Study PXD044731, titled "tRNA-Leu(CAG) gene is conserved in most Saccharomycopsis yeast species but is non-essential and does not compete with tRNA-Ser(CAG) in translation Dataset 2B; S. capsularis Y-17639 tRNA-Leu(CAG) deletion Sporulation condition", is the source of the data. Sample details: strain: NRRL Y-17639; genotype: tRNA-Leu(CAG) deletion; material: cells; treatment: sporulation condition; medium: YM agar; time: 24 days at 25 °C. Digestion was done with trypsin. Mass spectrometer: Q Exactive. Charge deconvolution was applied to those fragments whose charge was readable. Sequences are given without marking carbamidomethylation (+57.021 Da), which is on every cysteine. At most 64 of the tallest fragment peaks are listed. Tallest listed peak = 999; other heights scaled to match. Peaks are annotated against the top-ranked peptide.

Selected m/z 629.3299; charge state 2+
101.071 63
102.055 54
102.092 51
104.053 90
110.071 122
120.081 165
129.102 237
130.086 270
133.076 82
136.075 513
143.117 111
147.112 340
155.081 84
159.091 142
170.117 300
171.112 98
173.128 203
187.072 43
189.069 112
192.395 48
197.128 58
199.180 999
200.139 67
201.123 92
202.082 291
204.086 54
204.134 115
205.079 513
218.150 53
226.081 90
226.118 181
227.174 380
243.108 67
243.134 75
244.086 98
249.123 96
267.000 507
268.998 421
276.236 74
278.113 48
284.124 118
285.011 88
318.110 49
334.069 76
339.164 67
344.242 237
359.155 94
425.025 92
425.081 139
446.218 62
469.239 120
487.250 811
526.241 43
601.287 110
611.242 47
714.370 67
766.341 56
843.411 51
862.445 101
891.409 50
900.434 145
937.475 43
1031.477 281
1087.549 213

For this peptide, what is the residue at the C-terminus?
It is lysine (K).

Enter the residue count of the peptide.
Number of residues: 12.

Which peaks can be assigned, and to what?
ion	m/z
y1+ +K	147.112
y2+ +G	204.134
y5+ +PGE	487.250
y6+ +N	601.287
y7+ +L	714.370
y8+ +E	843.411
y9+ +G	900.434
y10+ +M	1031.477
b2+ +II	227.174
y1-H2O+	129.102
y1-NH3+	130.086
y5-H2O+	469.239
a2+	199.180
int(PGE)	284.124
int(MGE)	318.110
imm. E	102.055
imm. M	104.053

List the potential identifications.
IIMGELNPGEGK
Match confidence: secure, 99%

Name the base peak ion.
At m/z 199.180: a2+, corresponding to the first 2 residues (II), charge 1+, minus CO.